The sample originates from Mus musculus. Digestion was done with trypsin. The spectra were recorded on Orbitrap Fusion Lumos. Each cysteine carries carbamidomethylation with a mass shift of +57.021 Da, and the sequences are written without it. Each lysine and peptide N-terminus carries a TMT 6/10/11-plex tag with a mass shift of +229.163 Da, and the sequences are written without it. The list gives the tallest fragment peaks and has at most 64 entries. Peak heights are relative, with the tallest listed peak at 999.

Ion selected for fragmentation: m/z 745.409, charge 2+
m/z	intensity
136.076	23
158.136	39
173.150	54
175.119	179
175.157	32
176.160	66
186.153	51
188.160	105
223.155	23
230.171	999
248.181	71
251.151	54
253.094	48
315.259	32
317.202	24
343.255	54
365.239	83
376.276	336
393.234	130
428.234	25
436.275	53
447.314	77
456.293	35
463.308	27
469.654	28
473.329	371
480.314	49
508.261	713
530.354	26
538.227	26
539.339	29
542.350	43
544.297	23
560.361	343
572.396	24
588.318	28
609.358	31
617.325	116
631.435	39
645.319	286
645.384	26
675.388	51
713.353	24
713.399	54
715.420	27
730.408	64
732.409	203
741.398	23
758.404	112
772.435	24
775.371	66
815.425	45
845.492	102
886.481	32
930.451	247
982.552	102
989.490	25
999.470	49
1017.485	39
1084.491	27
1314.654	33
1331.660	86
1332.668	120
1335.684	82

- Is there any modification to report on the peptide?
  No, nothing to report.

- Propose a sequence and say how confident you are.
  YDHLGDSPK 0.99

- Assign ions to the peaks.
  Y immonium at 136.076; HL-CO internal at 223.155; cleaved tag at 230.171; HL internal at 251.151; DH internal at 253.094; a(1) at 365.239; y(1) at 376.276; b(1) at 393.234; y(2) at 473.329; b(2) at 508.261; y(3)-H2O at 542.350; y(3) at 560.361; a(3) at 617.325; b(3) at 645.319; y(4) at 675.388; a(4) at 730.408; y(5) at 732.409; b(4) at 758.404; b(5) at 815.425; y(6) at 845.492; b(6) at 930.451; y(7) at 982.552; a(7) at 989.490; b(7)-H2O at 999.470; b(7) at 1017.485

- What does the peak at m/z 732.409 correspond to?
  Ion: y(5). m/z: 732.409. Corresponds to the last 5 residues (GDSPK), charge 1+.

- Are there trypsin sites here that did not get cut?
  There are none.

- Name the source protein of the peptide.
  NADH-ubiquinone oxidoreductase 75 kDa subunit, mitochondrial (Ndufs1, Q91VD9), residues 442 to 450.

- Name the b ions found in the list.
  b1, b2, b3, b4, b5, b6 and b7.